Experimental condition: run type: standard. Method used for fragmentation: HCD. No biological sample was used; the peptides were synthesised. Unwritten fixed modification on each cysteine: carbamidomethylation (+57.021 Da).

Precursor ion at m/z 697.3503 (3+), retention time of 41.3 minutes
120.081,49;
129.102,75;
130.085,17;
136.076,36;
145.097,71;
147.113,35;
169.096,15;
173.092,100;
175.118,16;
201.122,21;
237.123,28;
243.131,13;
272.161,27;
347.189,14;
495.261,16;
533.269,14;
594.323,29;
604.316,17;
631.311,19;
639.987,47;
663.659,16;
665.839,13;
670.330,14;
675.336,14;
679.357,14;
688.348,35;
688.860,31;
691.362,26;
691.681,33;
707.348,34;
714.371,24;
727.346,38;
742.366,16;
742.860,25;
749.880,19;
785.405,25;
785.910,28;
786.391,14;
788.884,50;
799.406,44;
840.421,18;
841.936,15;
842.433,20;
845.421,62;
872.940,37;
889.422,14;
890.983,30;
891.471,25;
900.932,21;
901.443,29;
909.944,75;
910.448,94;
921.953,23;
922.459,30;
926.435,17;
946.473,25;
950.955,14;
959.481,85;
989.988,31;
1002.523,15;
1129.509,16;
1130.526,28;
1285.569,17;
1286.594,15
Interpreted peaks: 147.11 [y1 +K], 347.19 [y3 +AE], 533.27 [y4 +W], 670.33 [y5 +H], 727.35 [y6 +G], 1129.51 [y9 +CEL], 707.35 [y12^2 +KGV], 788.88 [y13^2 +Y], 845.42 [y14^2 +L], 909.94 [y15^2 +E], 959.48 [y16^2 +V], 639.99 [y16^3], 173.09 [b2 +TA], 272.16 [b3 +V], 129.10 [y1-H2O], 130.09 [y1-NH3], 900.93 [y15-H2O^2], 901.44 [y15-NH3^2], 950.96 [y16-NH3^2], 145.10 [a2], 691.68 [parent-NH3^3], 243.13 [int EL], 136.08 [immonium Y], 910.45 [y15^2 M+1]
Proposed peptide: TAVELYKGVCELGHWAEK [0.99]
Explained intensity: 53%